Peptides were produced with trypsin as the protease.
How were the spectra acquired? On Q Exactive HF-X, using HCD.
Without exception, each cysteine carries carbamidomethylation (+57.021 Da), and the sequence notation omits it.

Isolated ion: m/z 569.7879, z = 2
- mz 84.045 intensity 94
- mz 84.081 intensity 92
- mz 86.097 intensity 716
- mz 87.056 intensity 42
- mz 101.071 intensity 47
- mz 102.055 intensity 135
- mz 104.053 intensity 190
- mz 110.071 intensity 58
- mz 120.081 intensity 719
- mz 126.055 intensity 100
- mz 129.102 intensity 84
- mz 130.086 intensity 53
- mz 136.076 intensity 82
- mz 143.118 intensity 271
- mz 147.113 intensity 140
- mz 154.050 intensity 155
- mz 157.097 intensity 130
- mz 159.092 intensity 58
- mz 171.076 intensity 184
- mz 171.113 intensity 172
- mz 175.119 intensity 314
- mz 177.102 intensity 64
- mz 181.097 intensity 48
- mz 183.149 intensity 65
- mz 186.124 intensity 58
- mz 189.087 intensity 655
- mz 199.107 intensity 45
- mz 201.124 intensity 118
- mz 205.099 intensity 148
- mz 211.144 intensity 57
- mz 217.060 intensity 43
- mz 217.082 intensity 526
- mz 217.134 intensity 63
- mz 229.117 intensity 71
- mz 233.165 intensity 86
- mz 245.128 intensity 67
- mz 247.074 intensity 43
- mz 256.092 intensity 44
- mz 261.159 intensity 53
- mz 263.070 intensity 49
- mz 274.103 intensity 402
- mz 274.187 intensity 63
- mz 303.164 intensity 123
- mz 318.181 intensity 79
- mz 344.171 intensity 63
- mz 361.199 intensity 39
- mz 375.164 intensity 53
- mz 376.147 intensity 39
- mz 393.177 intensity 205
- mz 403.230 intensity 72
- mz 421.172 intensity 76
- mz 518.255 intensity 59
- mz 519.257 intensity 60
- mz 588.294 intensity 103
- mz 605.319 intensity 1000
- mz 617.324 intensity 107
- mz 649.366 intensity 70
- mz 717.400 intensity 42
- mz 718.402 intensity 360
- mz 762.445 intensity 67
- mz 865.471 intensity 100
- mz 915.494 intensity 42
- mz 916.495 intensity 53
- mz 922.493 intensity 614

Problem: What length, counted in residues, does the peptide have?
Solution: 9 residues.

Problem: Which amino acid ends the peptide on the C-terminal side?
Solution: Arginine (R)

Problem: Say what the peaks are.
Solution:
175.119: y1 +R
361.199: y2 +W
605.319: y4 +PF
303.164: y4²⁺
718.402: y5 +L
865.471: y6 +F
922.493: y7 +G
217.082: b2 +SE
274.103: b3 +G
421.172: b4 +F
344.171: y2-NH3
588.294: y4-NH3
256.092: b3-H2O
189.087: a2
393.177: a4
177.102: internal GF-CO
183.149: internal LP-CO
205.099: internal GF
211.144: internal LP
217.134: internal PF-CO
233.165: internal FL-CO
245.128: internal PF
261.159: internal FL
318.181: internal GFL
84.045: imm E-H2O
86.097: imm L/I
102.055: imm E
120.081: imm F
159.092: imm W

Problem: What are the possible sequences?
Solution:
1) SEGFLPFWR, near certain

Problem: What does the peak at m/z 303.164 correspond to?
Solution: It is y4²⁺ at m/z 303.164: the last 4 residues (PFWR), charge 2+.